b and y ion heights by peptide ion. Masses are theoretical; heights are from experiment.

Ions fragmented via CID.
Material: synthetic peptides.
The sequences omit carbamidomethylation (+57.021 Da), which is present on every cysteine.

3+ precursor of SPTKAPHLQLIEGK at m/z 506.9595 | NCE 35
{147.113, 1}[y1]  {167.092, 1}[y3^2]  {185.092, 7}[b2]  {204.134, 37}[y2]  {243.140, 1}[b5^2]  {280.176, 1}[y5^2]
{286.140, 1}[b3]  {333.177, 3}[y3]  {344.205, 1}[y6^2]  {360.195, 9}[b7^2]  {400.747, 12}[y7^2]  {414.235, 4}[b4]
{416.737, 9}[b8^2]  {446.261, 31}[y4]  {469.277, 13}[y8^2]  {480.767, 12}[b9^2]  {485.272, 5}[b5]  {517.803, 8}[y9^2]
{537.309, 11}[b10^2]  {553.322, 22}[y10^2]  {559.345, 16}[y5]  {582.325, 1}[b6]  {593.851, 13}[b11^2]  {617.369, 16}[y11^2]
{658.372, 100}[b12^2]  {667.893, 49}[y12^2]  {687.404, 25}[y6]  {716.420, 3}[y13^2]  {719.383, 11}[b7]  {800.488, 18}[y7]
{832.468, 2}[b8]  {937.547, 1}[y8]  {960.526, 1}[b9]  {1034.599, 3}[y9]  {1073.610, 1}[b10]  {1105.636, 2}[y10]
{1186.694, 1}[b11]

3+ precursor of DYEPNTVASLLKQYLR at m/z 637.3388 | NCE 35
{226.137, 1}[y3^2]  {279.098, 8}[b2]  {288.203, 1}[y2]  {290.166, 1}[y4^2]  {354.214, 1}[y5^2]  {408.140, 7}[b3]
{451.266, 1}[y3]  {467.298, 1}[y7^2]  {505.193, 2}[b4]  {546.332, 2}[y9^2]  {579.325, 2}[y4]  {595.866, 3}[y10^2]
{619.236, 17}[b5]  {646.390, 1}[y11^2]  {666.346, 1}[b12^2]  {703.412, 1}[y12^2]  {707.420, 1}[y5]  {720.284, 2}[b6]
{730.375, 2}[b13^2]  {751.938, 100}[y13^2]  {811.907, 1}[b14^2]  {816.459, 24}[y14^2]  {819.352, 1}[b7]  {820.504, 2}[y6]
{868.449, 1}[b15^2]  {890.389, 1}[b8]  {933.588, 1}[y7]  {1020.620, 1}[y8]  {1090.505, 1}[b10]  {1091.657, 1}[y9]
{1291.773, 1}[y11]  {1331.684, 1}[b12]  {1405.816, 1}[y12]

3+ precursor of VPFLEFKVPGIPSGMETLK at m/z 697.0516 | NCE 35
{197.128, 1}[b2]  {260.197, 1}[y2]  {311.167, 1}[y5^2]  {344.197, 3}[b3]  {361.245, 2}[y3]  {383.194, 1}[y7^2]
{431.721, 86}[y8^2]  {457.281, 3}[b4]  {480.781, 3}[b8^2]  {488.263, 3}[y9^2]  {490.287, 1}[y4]  {516.773, 3}[y10^2]
{529.308, 1}[b9^2]  {557.818, 4}[b10^2]  {565.300, 45}[y11^2]  {586.324, 6}[b5]  {614.360, 39}[b11^2]  {614.834, 47}[y12^2]
{621.328, 2}[y5]  {678.349, 16}[y6]  {706.403, 1}[b13^2]  {733.392, 6}[b6]  {752.416, 9}[y14^2]  {765.381, 15}[y7]
{800.434, 1}[b15^2]  {816.937, 8}[y15^2]  {861.487, 7}[b7]  {862.434, 100}[y8]  {873.479, 15}[y16^2]  {915.479, 2}[b17^2]
{947.013, 29}[y17^2]  {960.555, 17}[b8]  {972.021, 1}[b18^2]  {975.518, 2}[y9]  {995.540, 4}[y18^2]  {1032.539, 5}[y10]
{1057.608, 1}[b9]  {1114.630, 2}[b10]  {1129.592, 14}[y11]  {1227.714, 27}[b11]  {1228.661, 21}[y12]